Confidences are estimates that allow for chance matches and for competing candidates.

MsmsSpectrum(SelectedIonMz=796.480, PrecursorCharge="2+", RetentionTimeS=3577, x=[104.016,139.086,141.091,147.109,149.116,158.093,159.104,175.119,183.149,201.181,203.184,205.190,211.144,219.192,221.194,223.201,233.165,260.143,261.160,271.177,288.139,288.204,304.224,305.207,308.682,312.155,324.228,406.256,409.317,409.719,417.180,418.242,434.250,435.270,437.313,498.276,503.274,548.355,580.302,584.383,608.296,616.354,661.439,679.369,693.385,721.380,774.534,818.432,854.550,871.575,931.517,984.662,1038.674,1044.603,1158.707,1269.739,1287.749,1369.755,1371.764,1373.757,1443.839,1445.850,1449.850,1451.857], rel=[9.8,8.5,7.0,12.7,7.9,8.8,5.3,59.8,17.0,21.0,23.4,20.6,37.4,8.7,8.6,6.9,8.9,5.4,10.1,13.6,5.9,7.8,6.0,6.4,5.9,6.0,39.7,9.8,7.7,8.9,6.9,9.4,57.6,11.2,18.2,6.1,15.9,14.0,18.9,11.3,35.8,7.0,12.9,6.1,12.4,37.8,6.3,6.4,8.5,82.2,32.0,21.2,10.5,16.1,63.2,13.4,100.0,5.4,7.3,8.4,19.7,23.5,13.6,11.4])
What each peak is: 158.093 -> y1-NH3; 175.119 -> y1; 183.149 -> int(LP-CO); 211.144 -> int(LP); 233.165 -> int(IF-CO); 260.143 -> int(C(+71.04)L-CO); 261.160 -> int(IF); 271.177 -> y2-NH3; 288.139 -> int(C(+71.04)L); 288.204 -> y2; 324.228 -> int(LPL); 406.256 -> a1; 418.242 -> y3-NH3; 434.250 -> b1; 435.270 -> y3; 437.313 -> int(LPLI); 498.276 -> int(C(+71.04)LPL); 548.355 -> y4; 580.302 -> a2; 584.383 -> int(PLIIF); 608.296 -> b2; 661.439 -> y5; 693.385 -> a3; 721.380 -> b3; 774.534 -> y6; 818.432 -> b4; 854.550 -> y7-NH3; 871.575 -> y7; 931.517 -> b5; 984.662 -> y8; 1044.603 -> b6; 1158.707 -> y9
Match: (+304.21)-EC(+71.04)LPLIIFLR - 90%
PTMs: an iTRAQ 8-plex tag on the N-terminus and propionamide on C2
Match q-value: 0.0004
Order taken from the database: none

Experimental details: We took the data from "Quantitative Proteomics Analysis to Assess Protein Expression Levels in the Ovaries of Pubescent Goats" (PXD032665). The analysed material came from Capra hircus. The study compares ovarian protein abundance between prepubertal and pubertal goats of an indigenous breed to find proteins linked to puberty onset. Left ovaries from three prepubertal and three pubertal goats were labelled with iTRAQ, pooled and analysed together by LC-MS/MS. The sample: strain: Anhui white goat; material: ovary; itraq mix: prepubertal and pubertal ovaries. The sample was digested using trypsin. For these measurements the instrument was Q Exactive HF.